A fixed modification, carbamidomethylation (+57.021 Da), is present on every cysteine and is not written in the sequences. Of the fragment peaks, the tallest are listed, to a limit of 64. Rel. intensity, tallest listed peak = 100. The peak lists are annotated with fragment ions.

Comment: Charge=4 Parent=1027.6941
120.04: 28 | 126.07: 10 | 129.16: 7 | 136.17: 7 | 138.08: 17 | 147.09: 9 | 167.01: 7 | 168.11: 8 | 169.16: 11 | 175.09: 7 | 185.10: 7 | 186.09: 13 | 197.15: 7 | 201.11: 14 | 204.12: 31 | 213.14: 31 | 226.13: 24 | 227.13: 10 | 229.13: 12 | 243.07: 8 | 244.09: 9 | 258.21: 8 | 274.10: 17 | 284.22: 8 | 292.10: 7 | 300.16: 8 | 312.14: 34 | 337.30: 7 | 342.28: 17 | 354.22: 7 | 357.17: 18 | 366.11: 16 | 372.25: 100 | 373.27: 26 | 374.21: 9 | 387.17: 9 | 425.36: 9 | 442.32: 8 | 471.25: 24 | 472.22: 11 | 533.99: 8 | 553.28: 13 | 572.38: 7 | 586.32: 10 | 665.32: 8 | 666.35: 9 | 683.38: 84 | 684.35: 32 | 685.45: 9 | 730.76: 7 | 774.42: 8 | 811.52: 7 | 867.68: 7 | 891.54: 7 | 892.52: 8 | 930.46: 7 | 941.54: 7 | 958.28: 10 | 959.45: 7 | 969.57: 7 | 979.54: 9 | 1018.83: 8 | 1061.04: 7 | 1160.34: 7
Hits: no confident match
Observed mass: 4106.747 Da

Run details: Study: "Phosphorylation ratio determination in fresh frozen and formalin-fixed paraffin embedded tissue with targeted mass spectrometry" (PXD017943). The sample originates from Homo sapiens. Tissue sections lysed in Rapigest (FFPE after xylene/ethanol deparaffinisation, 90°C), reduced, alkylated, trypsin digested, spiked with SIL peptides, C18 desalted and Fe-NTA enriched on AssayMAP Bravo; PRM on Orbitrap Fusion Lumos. The sample: material: fresh frozen brain tissue; clinical group: normal brain. MS used: Orbitrap Fusion Lumos. Fragment tolerance: 0.5 m/z.